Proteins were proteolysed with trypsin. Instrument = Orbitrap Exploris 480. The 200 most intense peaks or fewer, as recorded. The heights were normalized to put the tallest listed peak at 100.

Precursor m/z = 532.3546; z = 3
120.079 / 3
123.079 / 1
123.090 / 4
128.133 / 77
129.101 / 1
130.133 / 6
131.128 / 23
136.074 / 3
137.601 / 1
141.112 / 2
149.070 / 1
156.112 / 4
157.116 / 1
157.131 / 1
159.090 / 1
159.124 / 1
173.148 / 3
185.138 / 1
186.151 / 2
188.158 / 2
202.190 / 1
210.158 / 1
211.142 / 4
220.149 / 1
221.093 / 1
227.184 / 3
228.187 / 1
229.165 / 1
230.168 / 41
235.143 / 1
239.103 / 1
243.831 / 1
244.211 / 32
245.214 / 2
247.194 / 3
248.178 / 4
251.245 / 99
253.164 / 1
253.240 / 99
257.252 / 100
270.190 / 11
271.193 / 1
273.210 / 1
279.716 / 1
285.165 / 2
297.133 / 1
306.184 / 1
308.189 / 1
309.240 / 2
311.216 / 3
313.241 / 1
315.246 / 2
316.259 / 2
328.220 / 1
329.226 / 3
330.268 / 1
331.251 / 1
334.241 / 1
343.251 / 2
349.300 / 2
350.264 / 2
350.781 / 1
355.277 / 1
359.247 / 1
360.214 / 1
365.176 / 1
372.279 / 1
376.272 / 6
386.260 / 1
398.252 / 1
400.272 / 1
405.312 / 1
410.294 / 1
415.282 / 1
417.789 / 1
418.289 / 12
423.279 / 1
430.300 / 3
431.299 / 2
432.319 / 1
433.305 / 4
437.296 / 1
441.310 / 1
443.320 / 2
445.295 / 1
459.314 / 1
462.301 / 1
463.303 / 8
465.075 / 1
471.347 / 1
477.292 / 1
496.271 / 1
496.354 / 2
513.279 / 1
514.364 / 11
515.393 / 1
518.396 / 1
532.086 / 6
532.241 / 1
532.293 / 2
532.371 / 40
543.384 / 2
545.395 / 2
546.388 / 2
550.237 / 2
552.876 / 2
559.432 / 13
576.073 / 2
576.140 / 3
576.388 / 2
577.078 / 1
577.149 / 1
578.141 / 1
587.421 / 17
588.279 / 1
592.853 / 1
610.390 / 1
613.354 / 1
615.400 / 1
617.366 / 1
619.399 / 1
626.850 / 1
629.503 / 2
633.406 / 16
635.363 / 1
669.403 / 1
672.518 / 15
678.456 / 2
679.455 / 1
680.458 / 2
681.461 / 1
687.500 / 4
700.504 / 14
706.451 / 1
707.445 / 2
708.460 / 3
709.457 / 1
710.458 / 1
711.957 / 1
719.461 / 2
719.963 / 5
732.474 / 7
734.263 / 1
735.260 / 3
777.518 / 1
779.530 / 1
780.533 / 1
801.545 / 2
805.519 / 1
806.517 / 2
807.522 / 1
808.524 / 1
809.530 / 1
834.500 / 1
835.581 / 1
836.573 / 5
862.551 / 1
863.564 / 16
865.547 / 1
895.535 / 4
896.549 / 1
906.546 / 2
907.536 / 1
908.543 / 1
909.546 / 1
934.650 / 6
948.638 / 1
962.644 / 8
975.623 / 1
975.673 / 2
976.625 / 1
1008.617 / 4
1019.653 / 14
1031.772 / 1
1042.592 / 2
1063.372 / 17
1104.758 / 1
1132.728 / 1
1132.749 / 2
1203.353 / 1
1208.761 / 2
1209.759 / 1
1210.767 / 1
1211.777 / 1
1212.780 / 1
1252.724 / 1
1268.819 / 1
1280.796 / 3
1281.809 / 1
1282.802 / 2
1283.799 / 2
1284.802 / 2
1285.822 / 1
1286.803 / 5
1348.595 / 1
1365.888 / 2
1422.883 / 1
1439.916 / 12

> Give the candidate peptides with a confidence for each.
[+229.1629]-K[+229.1629]IYVGLSK[+229.1629] [0.99]

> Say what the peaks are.
y1 +K[+229.1629] 376.27 | y2 +S 463.30 | y3 +L 576.39 | y4 +G 633.41 | y5 +V 732.47 | y6 +Y 895.54 | y7 +I 1008.62 | b1 +[+229.1629]-K[+229.1629] 587.42 | b2 +I 700.50 | b3 +Y 863.56 | b5 +VG 1019.65 | b6 +L 1132.73 | b7++ +S 610.39 | y1-NH3 359.25 | y2-H2O 445.30 | y4-H2O 615.40 | b3-H2O++ 423.28 | a1 559.43 | Imm-Y 136.07 | intact tag 230.17 | reporter 128.13 | reporter 130.13

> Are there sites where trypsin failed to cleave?
The count is 1, after K1.

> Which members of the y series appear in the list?
y1, y2, y3, y4, y5, y6 and y7.